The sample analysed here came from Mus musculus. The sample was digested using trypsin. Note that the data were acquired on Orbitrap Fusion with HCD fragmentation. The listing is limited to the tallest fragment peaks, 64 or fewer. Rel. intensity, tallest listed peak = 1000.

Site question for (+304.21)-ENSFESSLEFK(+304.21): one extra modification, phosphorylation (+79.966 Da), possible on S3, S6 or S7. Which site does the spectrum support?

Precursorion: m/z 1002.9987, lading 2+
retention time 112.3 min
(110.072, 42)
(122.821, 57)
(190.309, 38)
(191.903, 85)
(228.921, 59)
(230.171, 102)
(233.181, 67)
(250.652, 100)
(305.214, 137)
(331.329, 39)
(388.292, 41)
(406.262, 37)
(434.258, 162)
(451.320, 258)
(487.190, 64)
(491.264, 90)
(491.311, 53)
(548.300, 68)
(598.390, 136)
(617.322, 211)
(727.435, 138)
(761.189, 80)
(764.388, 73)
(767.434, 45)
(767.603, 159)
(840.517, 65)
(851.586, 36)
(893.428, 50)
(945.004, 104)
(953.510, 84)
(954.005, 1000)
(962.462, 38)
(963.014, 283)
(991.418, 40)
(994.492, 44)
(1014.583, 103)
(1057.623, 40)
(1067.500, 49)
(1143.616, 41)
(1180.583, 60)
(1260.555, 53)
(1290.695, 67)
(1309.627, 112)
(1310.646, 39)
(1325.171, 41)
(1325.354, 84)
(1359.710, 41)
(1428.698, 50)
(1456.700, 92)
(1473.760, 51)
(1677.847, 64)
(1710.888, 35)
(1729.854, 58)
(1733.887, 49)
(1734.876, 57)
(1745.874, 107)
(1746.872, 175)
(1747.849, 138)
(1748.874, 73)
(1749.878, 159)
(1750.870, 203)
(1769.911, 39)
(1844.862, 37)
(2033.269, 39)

The fragment evidence, y6+ at 1014.583, y7+ at 1143.616 and y8+ at 1290.695, agrees with S3 but not with S6. There is a fit between y6+ at 1014.583, y7+ at 1143.616 and y8+ at 1290.695 and S3, and none between y6+ at 1014.583, y7+ at 1143.616 and y8+ at 1290.695 and S7. The position is S3, as in (+304.21)-ENS(+79.97)FESSLEFK(+304.21).

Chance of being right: 0.99
Peak labels:
intact tag	305.21
a1+	406.26
b1+	434.26
y1+	451.32
b2+	548.30
y2+	598.39
b3-H3PO4+	617.32
y3+	727.44
b4-H3PO4+	764.39
y4+	840.52
b5-H3PO4+	893.43
precursor-H3PO4++	954.01
b5+	991.42
precursor-NH3++	994.49
y6+	1014.58
b7-H3PO4+	1067.50
y7+	1143.62
b8-H3PO4+	1180.58
b8-H2O+	1260.56
y8+	1290.70
b9-H3PO4+	1309.63
y9-H3PO4+	1359.71
b10-H3PO4+	1456.70
y10-H3PO4+	1473.76